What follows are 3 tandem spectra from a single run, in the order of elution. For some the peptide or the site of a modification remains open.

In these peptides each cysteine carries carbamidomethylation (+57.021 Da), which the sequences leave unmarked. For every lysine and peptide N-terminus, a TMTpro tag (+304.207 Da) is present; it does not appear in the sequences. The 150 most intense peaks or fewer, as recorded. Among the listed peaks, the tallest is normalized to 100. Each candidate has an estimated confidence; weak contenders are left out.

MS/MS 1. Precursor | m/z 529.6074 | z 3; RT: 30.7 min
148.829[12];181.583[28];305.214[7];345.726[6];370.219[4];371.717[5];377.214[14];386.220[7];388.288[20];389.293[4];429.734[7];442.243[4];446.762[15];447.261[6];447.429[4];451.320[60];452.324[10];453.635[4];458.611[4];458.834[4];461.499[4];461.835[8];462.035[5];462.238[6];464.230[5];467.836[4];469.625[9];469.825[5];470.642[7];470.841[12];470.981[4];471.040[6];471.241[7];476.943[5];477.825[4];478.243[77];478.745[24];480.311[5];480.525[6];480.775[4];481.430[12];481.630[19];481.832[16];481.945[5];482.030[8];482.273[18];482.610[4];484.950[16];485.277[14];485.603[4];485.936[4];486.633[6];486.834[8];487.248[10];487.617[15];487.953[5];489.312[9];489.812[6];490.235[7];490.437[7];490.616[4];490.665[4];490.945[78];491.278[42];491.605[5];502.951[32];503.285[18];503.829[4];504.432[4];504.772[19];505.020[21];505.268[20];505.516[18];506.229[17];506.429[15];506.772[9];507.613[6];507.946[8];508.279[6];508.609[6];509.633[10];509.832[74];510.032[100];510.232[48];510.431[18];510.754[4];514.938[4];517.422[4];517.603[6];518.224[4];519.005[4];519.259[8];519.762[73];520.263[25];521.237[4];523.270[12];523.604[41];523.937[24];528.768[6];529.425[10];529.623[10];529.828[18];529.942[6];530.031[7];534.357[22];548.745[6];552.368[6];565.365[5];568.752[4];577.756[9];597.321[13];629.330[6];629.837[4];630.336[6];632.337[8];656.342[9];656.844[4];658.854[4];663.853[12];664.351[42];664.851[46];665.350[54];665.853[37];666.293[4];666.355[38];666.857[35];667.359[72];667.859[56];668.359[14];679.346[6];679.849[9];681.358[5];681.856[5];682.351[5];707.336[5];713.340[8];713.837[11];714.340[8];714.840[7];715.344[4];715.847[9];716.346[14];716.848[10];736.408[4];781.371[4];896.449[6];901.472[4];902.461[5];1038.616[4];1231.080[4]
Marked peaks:
* 451.320 = y1
* 632.337 = y2
* 597.321 = b2
* 377.214 = b3²⁺
* 478.243 = b5²⁺
* 568.752 = b6²⁺
* 534.357 = y2-H3PO4
* 446.762 = y5-H3PO4²⁺
* 519.762 = b6-H3PO4²⁺
* 523.604 = prec-H2O³⁺
* 305.214 = whole tag
* 447.261 = y5-H3PO4²⁺ M+1
* 452.324 = y1 M+1
* 478.745 = b5²⁺ M+1
* 520.263 = b6-H3PO4²⁺ M+1
* 523.937 = prec-H2O³⁺ M+1
Putative IDs:
#1 YERSDT(ph)K - fairly confident, 85%
PTMs: phosphorylation on T6
Elemental formula: C53[13C]14H110N13[15N]4O24P
Precursor mass error: +0.3 ppm
Intensity explained: 20%
Stretches of unproven order: Y1-E2, S4-D5

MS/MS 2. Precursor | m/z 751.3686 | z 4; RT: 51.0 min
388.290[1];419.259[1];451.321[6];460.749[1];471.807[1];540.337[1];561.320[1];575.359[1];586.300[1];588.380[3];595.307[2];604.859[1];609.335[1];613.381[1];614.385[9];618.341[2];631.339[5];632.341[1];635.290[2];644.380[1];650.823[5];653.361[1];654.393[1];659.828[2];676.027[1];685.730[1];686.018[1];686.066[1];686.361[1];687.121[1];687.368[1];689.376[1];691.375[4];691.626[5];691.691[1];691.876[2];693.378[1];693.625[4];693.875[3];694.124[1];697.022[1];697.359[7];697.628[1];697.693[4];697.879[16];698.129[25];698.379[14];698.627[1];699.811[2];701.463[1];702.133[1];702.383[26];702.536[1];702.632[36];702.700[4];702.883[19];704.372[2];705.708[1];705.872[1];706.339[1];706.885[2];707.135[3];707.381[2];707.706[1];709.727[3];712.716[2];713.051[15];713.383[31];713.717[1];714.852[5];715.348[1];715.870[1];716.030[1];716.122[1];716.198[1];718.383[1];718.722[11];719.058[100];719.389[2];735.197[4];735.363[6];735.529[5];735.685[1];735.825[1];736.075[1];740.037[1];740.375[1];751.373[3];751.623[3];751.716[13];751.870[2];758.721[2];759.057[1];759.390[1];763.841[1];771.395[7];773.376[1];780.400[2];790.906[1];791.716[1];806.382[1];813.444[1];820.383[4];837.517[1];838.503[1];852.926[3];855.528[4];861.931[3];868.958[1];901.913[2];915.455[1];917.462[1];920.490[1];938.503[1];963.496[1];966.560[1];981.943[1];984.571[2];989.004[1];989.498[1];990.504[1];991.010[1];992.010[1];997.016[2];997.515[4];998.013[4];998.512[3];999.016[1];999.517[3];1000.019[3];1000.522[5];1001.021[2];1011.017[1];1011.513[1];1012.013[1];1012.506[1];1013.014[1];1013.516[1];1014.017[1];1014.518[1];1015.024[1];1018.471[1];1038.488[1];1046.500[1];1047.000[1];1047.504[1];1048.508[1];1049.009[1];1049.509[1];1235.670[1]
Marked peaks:
* 451.321 = y1
* 588.380 = y2
* 701.463 = y3
* 471.807 = y5²⁺
* 540.337 = y6²⁺
* 604.859 = y7²⁺
* 654.393 = y8²⁺
* 419.259 = b1
* 631.339 = b3
* 813.444 = b5-H3PO4
* 981.943 = b14-H3PO4²⁺
* 1038.488 = b15-H3PO4²⁺
* 751.373 = prec⁴⁺
* 632.341 = b3 M+1
* 751.623 = prec⁴⁺ M+1
* 751.870 = prec⁴⁺ M+2
Putative IDs:
#1 NPDIS(ph)NTS(ph)QHHVEHIQIHK - doubtful, 35%
#2 NPDIS(ph)NT(ph)SQHHVEHIQIHK - doubtful, 15%
#3 NPDISNT(ph)S(ph)QHHVEHIQIHK - doubtful, 10%
Positional isomers that this scan does not fully resolve.

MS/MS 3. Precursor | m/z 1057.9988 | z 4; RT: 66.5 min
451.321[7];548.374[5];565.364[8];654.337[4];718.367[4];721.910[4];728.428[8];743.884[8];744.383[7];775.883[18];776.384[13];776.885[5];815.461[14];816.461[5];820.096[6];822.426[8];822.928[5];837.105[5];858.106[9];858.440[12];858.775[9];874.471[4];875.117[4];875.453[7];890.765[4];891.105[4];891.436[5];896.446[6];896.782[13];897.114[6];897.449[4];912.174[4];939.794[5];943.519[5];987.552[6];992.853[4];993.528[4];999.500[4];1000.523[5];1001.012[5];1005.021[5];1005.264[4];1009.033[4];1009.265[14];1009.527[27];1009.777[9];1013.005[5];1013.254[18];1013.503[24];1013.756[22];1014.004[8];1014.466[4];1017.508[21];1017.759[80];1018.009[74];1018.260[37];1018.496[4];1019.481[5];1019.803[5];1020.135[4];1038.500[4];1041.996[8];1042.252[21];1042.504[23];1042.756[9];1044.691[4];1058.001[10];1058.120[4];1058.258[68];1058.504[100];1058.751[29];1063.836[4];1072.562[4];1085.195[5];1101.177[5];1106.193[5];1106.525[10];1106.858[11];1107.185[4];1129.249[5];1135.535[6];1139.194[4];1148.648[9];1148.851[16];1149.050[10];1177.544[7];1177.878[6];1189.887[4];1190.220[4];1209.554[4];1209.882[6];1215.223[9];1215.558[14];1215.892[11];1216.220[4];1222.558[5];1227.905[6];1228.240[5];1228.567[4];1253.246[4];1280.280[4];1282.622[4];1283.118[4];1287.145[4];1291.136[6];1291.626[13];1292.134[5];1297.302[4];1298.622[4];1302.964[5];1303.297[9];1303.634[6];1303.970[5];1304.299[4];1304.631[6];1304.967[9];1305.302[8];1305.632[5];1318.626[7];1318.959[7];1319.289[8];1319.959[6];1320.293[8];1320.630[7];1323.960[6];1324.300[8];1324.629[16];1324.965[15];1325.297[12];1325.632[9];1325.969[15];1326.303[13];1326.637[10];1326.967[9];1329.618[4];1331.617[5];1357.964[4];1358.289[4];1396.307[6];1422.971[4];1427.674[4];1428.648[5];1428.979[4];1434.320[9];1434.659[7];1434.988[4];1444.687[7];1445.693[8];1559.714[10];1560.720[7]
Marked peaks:
* 451.321 = y1
* 565.364 = y2
* 728.428 = y3
* 815.461 = y4
* 943.519 = y5
* 1072.562 = y6
* 1444.687 = y9
* 1559.714 = y10
* 654.337 = b8²⁺
* 718.367 = b9²⁺
* 775.883 = b10²⁺
* 890.765 = b16³⁺
* 1298.622 = y8-NH3
* 1427.674 = y9-NH3
* 1291.136 = y16-H3PO4²⁺
* 1041.996 = prec-CH4SO⁴⁺
* 1058.001 = prec⁴⁺
* 776.384 = b10²⁺ M+1
* 776.885 = b10²⁺ M+2
* 816.461 = y4 M+1
* 891.105 = b16³⁺ M+1
* 891.436 = b16³⁺ M+2
* 1042.252 = prec-CH4SO⁴⁺ M+1
* 1042.504 = prec-CH4SO⁴⁺ M+2
* 1042.756 = prec-CH4SO⁴⁺ M+3
* 1291.626 = y16-H3PO4²⁺ M+1
* 1292.134 = y16-H3PO4²⁺ M+2
* 1445.693 = y9 M+1
* 1560.720 = y10 M+1
Putative IDs:
#1 NTM(ox)NQRLEQDELKYS(ph)DDENEEQSYNK - leaning, 75%
#2 NTM(ox)NQRLEQDELKY(ph)SDDENEEQSYNK - doubtful, 15%
#3 NTM(ox)NQRLEQDEIKY(ph)SDDENEEQSYNK - doubtful, 10%

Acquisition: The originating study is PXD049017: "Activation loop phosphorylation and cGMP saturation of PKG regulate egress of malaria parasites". Sample from Plasmodium falciparum 3D7. Experimental condition: strain: 3D7; material: schizonts; treatment: compound 2 for 2 h then washout for 15 min; extract: phosphopeptides (SMOAC TiO2 and Fe-NTA), high pH reversed-phase fraction; tmt mix: PKG-GFP control, pkg T695A and pkg T695E lines (rapamycin treated), 3 biological x 2 technical replicates; fraction: 4. Proteins were proteolysed with trypsin. Measured on Orbitrap Eclipse (CID).